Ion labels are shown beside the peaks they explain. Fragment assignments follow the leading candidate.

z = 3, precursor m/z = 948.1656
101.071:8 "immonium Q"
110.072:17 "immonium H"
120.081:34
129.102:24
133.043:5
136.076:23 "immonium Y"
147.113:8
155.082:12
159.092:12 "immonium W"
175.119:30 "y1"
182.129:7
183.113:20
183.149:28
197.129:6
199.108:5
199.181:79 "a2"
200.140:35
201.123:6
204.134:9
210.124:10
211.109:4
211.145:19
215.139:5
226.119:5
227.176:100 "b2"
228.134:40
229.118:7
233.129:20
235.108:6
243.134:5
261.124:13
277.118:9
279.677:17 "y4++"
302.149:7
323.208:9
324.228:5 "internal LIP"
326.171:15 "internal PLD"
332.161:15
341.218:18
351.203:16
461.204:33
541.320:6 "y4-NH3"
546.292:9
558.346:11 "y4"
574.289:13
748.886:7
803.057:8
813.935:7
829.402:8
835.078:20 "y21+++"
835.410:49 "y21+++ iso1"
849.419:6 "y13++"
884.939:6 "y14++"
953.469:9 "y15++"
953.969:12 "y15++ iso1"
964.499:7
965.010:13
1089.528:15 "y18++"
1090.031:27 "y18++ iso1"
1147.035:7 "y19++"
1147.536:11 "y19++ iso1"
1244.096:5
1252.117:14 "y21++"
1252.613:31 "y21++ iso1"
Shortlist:
  ILIPLDGSQHAEAAYQWYLDNIRR	90%
Modifications: none; Molecular formula: C129H196N36O37; Error: +6.6 ppm; Intensity explained: 51%; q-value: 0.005; Residues whose order the peaks leave open: P4-L5, G7-Q9, E12-D20, N21-R23

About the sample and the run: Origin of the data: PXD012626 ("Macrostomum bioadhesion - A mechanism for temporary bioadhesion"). Sample species: Macrostomum lignano. Recorded for this sample: strain: DV1. Peptides were generated by digestion with trypsin. Instrument: Q Exactive (fragmentation by HCD).